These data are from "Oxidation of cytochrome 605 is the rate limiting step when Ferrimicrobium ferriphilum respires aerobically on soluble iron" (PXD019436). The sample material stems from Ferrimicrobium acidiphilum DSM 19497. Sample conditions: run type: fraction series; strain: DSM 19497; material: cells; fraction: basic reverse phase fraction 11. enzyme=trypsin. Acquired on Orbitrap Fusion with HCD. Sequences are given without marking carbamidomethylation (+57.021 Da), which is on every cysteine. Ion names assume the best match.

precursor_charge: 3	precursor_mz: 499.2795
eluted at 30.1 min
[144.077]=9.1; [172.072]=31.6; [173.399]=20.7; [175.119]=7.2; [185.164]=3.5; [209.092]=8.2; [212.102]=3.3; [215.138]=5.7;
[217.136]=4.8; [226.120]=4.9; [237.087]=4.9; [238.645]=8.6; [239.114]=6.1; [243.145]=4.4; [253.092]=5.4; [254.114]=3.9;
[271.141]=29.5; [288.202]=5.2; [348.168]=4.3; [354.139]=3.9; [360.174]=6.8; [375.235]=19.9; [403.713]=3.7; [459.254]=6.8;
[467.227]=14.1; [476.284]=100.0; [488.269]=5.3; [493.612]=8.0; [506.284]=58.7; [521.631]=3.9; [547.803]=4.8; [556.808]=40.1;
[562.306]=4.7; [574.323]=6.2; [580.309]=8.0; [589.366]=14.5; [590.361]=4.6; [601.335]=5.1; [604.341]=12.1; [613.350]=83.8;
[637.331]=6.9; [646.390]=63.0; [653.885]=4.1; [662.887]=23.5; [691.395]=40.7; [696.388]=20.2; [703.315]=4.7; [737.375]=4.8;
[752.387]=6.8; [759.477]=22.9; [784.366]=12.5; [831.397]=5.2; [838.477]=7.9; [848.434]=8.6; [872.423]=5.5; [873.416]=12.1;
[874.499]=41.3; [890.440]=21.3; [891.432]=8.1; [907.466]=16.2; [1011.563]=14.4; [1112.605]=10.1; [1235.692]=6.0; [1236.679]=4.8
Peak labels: 175.12 -> y1, 288.20 -> y2, 375.24 -> y3, 476.28 -> y4, 238.65 -> y4^2+, 589.37 -> y5, 646.39 -> y6, 759.48 -> y7, 874.50 -> y8, 1011.56 -> y9, 506.28 -> y9^2+, 1112.61 -> y10, 556.81 -> y10^2+, 613.35 -> y11^2+, 662.89 -> y12^2+, 691.40 -> y13^2+, 172.07 -> b2, 271.14 -> b3, 907.47 -> b9, 459.25 -> y4-NH3, 547.80 -> y10-H2O^2+, 604.34 -> y11-H2O^2+, 653.89 -> y12-H2O^2+, 254.11 -> b3-NH3, 360.17 -> b7-H2O^2+, 890.44 -> b9-NH3, 144.08 -> a2, 243.15 -> a3, 215.14 -> LT internal, 239.11 -> TH internal, 253.09 -> HD internal, 354.14 -> THD internal, 467.23 -> LTHD internal
Putative peptide: NGVLTHDLGITSLR
How sure: confident
PTMs: none
Error: +0.8 ppm
Matched intensity: 77%
Backbone bonds with an ion: 13 of 13
From protein: Putative aliphatic sulfonates transport permease protein SsuC (ssuC, A0A0D8FUH1)
Neutral mass: 1494.817 Da
Residues whose order the peaks leave open: none